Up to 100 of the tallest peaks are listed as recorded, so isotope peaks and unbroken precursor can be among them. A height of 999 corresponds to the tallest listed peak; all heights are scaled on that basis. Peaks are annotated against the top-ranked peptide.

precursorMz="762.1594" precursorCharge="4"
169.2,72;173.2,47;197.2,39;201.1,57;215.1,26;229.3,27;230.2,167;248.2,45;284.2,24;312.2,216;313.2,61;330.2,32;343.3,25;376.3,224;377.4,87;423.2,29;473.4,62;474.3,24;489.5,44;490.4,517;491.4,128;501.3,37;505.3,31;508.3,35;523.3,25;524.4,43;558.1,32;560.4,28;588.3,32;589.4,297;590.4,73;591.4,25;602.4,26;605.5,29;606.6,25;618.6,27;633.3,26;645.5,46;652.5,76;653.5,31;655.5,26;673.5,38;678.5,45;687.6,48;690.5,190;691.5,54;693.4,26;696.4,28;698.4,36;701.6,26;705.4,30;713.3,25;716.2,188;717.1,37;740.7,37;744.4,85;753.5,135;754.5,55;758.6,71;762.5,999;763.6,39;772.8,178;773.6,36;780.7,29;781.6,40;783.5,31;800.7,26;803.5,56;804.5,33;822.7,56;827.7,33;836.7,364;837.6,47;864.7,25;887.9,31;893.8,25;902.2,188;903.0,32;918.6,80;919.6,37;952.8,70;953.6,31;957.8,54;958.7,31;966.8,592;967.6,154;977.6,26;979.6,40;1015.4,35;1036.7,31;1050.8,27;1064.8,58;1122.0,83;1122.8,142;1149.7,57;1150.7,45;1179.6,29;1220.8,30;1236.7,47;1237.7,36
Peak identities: y1+ 376.3, y2+ 490.4, y3+ 589.4, y4+ 690.5, y5+ 803.5, y6+ 918.6, b2+ 524.4, b3+ 652.5, b4+ 753.5, b6+ 979.6, b7+ 1036.7, b8+ 1149.7, b9+ 1236.7, b10++ 687.6, b11++ 716.2, b12++ 772.8, b13++ 836.7, b14++ 902.2, b15++ 966.8, b17++ 1064.8, b18++ 1122.0, y2-NH3+ 473.4, y4-NH3+ 673.5, b15-H2O++ 957.8, y2-NH3+ iso1 474.3, y2+ iso1 491.4, y3+ iso1 590.4, b3+ iso1 653.5, y4+ iso1 691.5, b4+ iso1 754.5, y5+ iso1 804.5, y6+ iso1 919.6, b8+ iso1 1150.7, b9+ iso1 1237.7
Possible sequences: {"[+229.1629]-FFQTPEGLSHGIQMEPVDLTVNK[+229.1629]": "99%"}
Modified residues: a TMT 6/10/11-plex tag on the N-terminus and a TMT 6/10/11-plex tag on K23 | Formula: C132[13C]8H219N31[15N]2O40S | Calculated mass: 3044.6047 Da | Mass error: +1.2 ppm | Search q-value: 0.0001 | Protein match: Krueppel-like factor 3 (KLF3, P57682) | Species: Homo sapiens | Measured neutral mass: 3044.608 Da

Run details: In terms of species, the sample is from Homo sapiens. The digesting enzyme was trypsin. MS instrument: Orbitrap Fusion | fragmentation: HCD. Expect fragment mass errors of up to 0.5 m/z.